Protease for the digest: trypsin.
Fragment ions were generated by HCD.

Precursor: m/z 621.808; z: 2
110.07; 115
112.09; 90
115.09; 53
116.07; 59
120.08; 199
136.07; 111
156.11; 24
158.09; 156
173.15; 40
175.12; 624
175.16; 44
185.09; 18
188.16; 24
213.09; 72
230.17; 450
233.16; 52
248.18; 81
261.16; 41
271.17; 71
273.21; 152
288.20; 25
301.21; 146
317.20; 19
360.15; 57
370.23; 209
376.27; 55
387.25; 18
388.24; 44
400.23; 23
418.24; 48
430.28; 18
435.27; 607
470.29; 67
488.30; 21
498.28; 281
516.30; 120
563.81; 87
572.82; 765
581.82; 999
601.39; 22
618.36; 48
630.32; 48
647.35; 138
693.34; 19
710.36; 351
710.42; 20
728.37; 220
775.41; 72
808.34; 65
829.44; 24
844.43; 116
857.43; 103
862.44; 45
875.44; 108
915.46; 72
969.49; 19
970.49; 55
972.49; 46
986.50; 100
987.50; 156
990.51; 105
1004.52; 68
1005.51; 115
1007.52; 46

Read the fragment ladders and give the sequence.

In neutral form, the 2+ precursor at m/z 621.808 has a mass of 1241.601 Da.

With water plus a proton (19.018) as the starting point, the y ladder from the C-terminus reads:
y1 175.12: +156.10 = R
y2 288.20: +113.08 = L/I
y3 435.27: +147.07 = F
y5 647.35: +212.08 = a gap, perhaps D + P
y6 775.41: +128.06 = Q
Going from the last y ion to the whole peptide (MH+): 467.20 = a gap, not read here

b ladder from the N-terminus, baseline proton = 1.007:
b1 301.21: +300.20 = A with the terminal +229.16
b(n) 808.34: +507.13 = a gap, not read here
Last b ion to MH+ minus water: 416.26 = a gap, not read here

Joining the ladders at b 301.21 and y 775.41: 167.00 = S(+79.97)

These singly charged ions give only part of the sequence: (+229.16)-AS(+79.97)Q[212.08 Da]FLR. L is written for L/I.

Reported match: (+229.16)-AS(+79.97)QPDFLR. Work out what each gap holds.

212.08: PD, 212.080 by calculation
The whole peptide comes to 1241.601 Da, against 1241.601 measured.

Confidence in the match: firm
Fragment assignments: 175.12 (y1) | 288.20 (y2) | 435.27 (y3) | 647.35 (y5) | 775.41 (y6) | 301.21 (b1) | 808.34 (b5) | 158.09 (y1-NH3) | 271.17 (y2-NH3) | 418.24 (y3-NH3) | 630.32 (y5-NH3) | 844.43 (y7-H3PO4) | 370.23 (b2-H3PO4) | 498.28 (b3-H3PO4) | 710.36 (b5-H3PO4) | 857.43 (b6-H3PO4) | 273.21 (a1) | 572.82 (prec-H3PO4++) | 185.09 (int. PD-CO) | 213.09 (int. PD) | 233.16 (int. FL-CO) | 261.16 (int. FL) | 360.15 (int. PDF) | 112.09 (imm(R-NH3)) | 120.08 (imm(F)) | 230.17 (intact tag)